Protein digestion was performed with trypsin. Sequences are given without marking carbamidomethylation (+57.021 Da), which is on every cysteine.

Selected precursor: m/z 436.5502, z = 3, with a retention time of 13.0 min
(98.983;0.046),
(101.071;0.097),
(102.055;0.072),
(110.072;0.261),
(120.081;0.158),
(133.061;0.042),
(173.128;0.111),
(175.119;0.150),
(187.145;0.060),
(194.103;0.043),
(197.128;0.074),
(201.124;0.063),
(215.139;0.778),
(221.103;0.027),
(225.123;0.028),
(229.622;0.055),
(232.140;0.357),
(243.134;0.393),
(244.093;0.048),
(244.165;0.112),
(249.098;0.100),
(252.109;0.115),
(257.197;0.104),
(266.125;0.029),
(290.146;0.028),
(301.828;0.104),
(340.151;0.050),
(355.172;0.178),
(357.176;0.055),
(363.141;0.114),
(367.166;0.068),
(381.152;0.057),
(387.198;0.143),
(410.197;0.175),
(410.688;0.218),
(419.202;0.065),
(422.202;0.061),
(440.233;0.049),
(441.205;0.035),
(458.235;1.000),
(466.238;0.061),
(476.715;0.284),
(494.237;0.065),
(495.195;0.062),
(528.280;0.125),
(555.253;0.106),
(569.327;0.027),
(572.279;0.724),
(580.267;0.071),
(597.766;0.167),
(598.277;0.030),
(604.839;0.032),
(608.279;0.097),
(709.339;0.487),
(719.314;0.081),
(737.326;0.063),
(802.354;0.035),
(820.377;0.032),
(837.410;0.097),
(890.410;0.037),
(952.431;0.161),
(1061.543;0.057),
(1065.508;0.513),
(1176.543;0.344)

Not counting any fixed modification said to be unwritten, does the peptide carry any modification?
Nope.

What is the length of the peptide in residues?
11 residues long.

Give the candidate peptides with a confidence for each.
IEIDQHNPEGR, probability 0.99

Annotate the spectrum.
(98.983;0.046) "unassigned",
(101.071;0.097) "Q immonium",
(102.055;0.072) "E immonium",
(110.072;0.261) "H immonium",
(120.081;0.158) "unassigned",
(133.061;0.042) "unassigned",
(173.128;0.111) "unassigned",
(175.119;0.150) "y1+",
(187.145;0.060) "unassigned",
(194.103;0.043) "unassigned",
(197.128;0.074) "unassigned",
(201.124;0.063) "unassigned",
(215.139;0.778) "a2+",
(221.103;0.027) "unassigned",
(225.123;0.028) "b2-H2O+",
(229.622;0.055) "y4++",
(232.140;0.357) "y2+",
(243.134;0.393) "b2+",
(244.093;0.048) "internal-DQ",
(244.165;0.112) "unassigned",
(249.098;0.100) "unassigned",
(252.109;0.115) "internal-HN",
(257.197;0.104) "unassigned",
(266.125;0.029) "internal-QH",
(290.146;0.028) "unassigned",
(301.828;0.104) "unassigned",
(340.151;0.050) "unassigned",
(355.172;0.178) "y6++",
(357.176;0.055) "internal-IDQ",
(363.141;0.114) "unassigned",
(367.166;0.068) "unassigned",
(381.152;0.057) "internal-DQH",
(387.198;0.143) "unassigned",
(410.197;0.175) "y7-H2O++",
(410.688;0.218) "y7-NH3++",
(419.202;0.065) "y7++",
(422.202;0.061) "unassigned",
(440.233;0.049) "unassigned",
(441.205;0.035) "y4-NH3+",
(458.235;1.000) "y4+",
(466.238;0.061) "unassigned",
(476.715;0.284) "y8++",
(494.237;0.065) "internal-IDQH",
(495.195;0.062) "internal-DQHN",
(528.280;0.125) "unassigned",
(555.253;0.106) "y5-NH3+",
(569.327;0.027) "unassigned",
(572.279;0.724) "y5+",
(580.267;0.071) "unassigned",
(597.766;0.167) "unassigned",
(598.277;0.030) "unassigned",
(604.839;0.032) "unassigned",
(608.279;0.097) "unassigned",
(709.339;0.487) "y6+",
(719.314;0.081) "unassigned",
(737.326;0.063) "unassigned",
(802.354;0.035) "unassigned",
(820.377;0.032) "y7-NH3+",
(837.410;0.097) "unassigned",
(890.410;0.037) "unassigned",
(952.431;0.161) "y8+",
(1061.543;0.057) "unassigned",
(1065.508;0.513) "y9+",
(1176.543;0.344) "y10-H2O+"